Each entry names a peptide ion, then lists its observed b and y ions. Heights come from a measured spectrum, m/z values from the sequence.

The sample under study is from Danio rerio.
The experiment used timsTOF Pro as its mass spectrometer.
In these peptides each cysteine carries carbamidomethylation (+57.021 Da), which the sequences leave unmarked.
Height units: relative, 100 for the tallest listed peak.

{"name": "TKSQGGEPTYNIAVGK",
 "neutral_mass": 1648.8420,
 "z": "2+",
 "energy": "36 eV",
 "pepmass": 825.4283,
 "mzs": [204.134,230.150,303.203,317.182,374.240,445.241,487.324,502.262,559.283,601.367,688.326,764.430,865.478,886.427,962.531,1049.490,1148.595,1163.533,1205.616,1276.617,1347.654],
 "intensities": [77,17,53,49,100,79,58,34,69,60,87,29,25,60,62,13,12,48,16,61,27],
 "ion": ["y2","b2","y3","b3","y4","b4","y5","b5","b6","y6","b7","y7","y8","b9","y9","b10","y11","b11","y12","b12","b13"]}

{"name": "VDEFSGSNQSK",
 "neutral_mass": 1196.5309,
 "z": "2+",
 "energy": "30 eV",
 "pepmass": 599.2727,
 "mzs": [215.103,234.145,344.145,362.203,476.246,491.214,563.278,578.246,620.300,707.332,722.299,836.342,854.400,983.443,1098.470],
 "intensities": [34,43,94,8,92,8,43,29,51,41,27,8,100,50,8],
 "ion": ["b2","y2","b3","y3","y4","b4","y5","b5","y6","y7","b7","b8","y8","y9","y10"]}

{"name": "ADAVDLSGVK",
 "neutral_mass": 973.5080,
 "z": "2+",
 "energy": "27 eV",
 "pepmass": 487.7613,
 "mzs": [187.071,246.181,258.108,303.203,357.177,390.235,472.204,503.319,585.288,618.346,672.320,717.414,788.451,828.410,903.478],
 "intensities": [39,24,29,41,21,58,8,56,15,100,19,68,21,5,24],
 "ion": ["b2","y2","b3","y3","b4","y4","b5","y5","b6","y6","b7","y7","y8","b9","y9"]}

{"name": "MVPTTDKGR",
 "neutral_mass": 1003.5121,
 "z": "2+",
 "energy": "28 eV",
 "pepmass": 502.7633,
 "mzs": [231.116,232.140,360.235,475.262,530.264,576.310,677.358,774.410,873.479],
 "intensities": [4,4,35,12,5,52,44,100,9],
 "ion": ["b2","y2","y3","y4","b5","y5","y6","y7","y8"]}

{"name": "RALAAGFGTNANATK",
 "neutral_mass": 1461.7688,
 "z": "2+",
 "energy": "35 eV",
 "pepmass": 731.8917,
 "mzs": [248.160,319.198,341.230,412.267,433.241,540.325,618.321,687.394,744.415,776.390,845.463,959.506,1144.586,1316.671],
 "intensities": [76,14,62,78,14,100,86,17,14,35,40,29,14,78],
 "ion": ["y2","y3","b3","b4","y4","b6","y6","b7","b8","y8","b9","b10","b12","b14"]}

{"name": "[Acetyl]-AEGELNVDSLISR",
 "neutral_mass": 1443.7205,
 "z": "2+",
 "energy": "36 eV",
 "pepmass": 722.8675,
 "mzs": [243.098,262.151,300.119,375.235,429.162,488.319,542.246,575.351,656.289,690.378,755.357,789.446,903.489,957.416,1016.573,1145.616,1202.638],
 "intensities": [18,30,47,19,82,18,47,87,12,100,11,49,58,4,20,32,12],
 "ion": ["b2","y2","b3","y3","b4","y4","b5","y5","b6","y6","b7","y7","y8","b9","y9","y10","y11"]}

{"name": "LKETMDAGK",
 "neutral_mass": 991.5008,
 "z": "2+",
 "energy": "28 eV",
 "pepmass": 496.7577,
 "mzs": [242.186,275.171,371.229,390.198,472.277,521.239,603.317,622.286,718.344,751.329,789.381,879.424],
 "intensities": [21,21,28,24,12,42,8,40,14,100,4,22],
 "ion": ["b2","y3","b3","y4","b4","y5","b5","y6","b6","y7","b7","y8"]}

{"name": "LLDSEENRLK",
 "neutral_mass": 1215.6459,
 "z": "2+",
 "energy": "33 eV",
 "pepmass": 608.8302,
 "mzs": [227.175,260.197,342.202,416.298,429.234,530.341,558.277,659.383,687.320,788.426,801.362,875.458,957.464,990.485,1103.569],
 "intensities": [22,24,69,21,6,41,5,100,21,56,21,40,6,100,14],
 "ion": ["b2","y2","b3","y3","b4","y4","b5","y5","b6","y6","b7","y7","b8","y8","y9"]}

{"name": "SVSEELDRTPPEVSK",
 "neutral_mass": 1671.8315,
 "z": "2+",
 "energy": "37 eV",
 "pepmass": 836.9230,
 "mzs": [234.145,274.140,333.213,403.182,532.225,559.309,645.309,656.361,757.409,760.336,913.510,916.437,1017.485,1028.537,1114.537,1141.621,1439.701],
 "intensities": [31,39,30,7,33,20,23,100,9,18,43,8,60,28,7,9,22],
 "ion": ["y2","b3","y3","b4","b5","y5","b6","y6","y7","b7","y8","b8","b9","y9","b10","y10","b13"]}